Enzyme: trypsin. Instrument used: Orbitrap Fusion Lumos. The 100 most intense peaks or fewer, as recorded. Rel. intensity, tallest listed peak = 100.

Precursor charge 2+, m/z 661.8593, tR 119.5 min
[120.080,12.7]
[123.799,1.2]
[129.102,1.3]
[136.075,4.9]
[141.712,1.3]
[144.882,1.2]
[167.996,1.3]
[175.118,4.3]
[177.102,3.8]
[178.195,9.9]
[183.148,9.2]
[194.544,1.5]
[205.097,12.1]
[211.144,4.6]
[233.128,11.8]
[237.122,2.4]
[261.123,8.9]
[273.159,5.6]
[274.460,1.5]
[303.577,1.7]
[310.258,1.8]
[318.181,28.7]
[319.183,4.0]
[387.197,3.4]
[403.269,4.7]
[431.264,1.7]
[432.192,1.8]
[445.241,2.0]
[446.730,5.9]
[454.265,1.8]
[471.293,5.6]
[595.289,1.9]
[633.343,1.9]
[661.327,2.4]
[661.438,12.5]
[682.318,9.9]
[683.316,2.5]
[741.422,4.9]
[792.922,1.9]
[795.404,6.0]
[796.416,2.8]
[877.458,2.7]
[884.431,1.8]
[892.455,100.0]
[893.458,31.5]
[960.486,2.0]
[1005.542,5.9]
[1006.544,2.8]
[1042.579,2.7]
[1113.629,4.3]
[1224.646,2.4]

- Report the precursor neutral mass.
  1321.704 Da, where the mass equals 2 times (m/z − 1.00728).

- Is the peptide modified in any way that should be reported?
  Modifications to report: none.

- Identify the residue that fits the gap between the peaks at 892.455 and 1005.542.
  With a residue mass of 113.084, leucine or isoleucine (L/I) matches the gap of 113.087.

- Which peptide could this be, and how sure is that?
  FGLLPLSMTSTR
Confidence: confident

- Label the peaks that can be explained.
  y8: 892.455
y8 isotope: 893.458
b3: 318.181
immonium F: 120.080
b2: 205.097
y6: 682.318
int. LP-CO: 183.148
y7: 795.404
y9: 1005.542
y8++: 446.730
a4: 403.269
int. LP: 211.144
y1: 175.118
b3 isotope: 319.183
a2: 177.102
y9 isotope: 1006.544
y6 isotope: 683.316
y5: 595.289
b4: 431.264

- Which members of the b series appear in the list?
  b2, b3 and b4.

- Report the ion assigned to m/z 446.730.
  The ion at m/z 446.730 is y8++, corresponding to the last 8 residues (PLSMTSTR), charge 2+.

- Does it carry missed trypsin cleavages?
  None.